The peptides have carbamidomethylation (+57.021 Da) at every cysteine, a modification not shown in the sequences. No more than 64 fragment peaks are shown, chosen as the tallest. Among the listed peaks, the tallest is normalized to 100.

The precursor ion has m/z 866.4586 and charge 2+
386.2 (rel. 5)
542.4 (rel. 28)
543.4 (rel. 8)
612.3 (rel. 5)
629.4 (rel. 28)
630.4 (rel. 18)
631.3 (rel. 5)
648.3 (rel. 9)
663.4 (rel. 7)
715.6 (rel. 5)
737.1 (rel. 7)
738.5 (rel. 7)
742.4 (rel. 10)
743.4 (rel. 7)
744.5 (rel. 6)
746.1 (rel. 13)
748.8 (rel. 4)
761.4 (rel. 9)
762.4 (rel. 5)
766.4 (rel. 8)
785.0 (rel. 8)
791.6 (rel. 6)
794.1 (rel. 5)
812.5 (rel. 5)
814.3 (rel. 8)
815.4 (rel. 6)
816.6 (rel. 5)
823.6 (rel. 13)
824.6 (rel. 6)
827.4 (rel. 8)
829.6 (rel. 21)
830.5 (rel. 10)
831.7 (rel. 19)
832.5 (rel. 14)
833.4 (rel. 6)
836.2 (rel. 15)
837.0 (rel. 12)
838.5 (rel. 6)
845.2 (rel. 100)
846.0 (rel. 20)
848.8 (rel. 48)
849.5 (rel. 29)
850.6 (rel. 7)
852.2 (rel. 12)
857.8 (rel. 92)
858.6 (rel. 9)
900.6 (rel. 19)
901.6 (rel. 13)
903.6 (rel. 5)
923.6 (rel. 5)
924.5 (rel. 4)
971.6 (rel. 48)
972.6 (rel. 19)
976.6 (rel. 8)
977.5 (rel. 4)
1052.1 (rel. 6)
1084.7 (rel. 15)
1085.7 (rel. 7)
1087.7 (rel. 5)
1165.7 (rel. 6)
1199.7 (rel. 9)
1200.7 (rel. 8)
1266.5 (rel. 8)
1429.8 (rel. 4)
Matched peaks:
542.4  y5
629.4  y6
742.4  y7
829.6  y8
900.6  y9
971.6  y10
1084.7  y11
1199.7  y12
1429.8  y14
715.6  y14^2
648.3  b6
761.4  b7
612.3  y6-NH3
812.5  y8-NH3
386.2  b4-H2O
814.3  b8-H2O
857.8  precursor-H2O^2
543.4  y5 13C
762.4  b7 13C
830.5  y8 13C
901.6  y9 13C
972.6  y10 13C
1085.7  y11 13C
1200.7  y12 13C
Call: [Carbamyl]-GTTTEDIAASISPGLKK 50%

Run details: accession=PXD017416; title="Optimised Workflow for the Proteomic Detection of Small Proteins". Species: Bacillus subtilis subsp. subtilis str. 168. Experimental condition: strain: 168 trp+; material: cells; extract: Lys-C digest; method: LTQ Orbitrap Elite, CID. The fragmentation method was CID. MS2 resolution: low (0.5 m/z tolerance).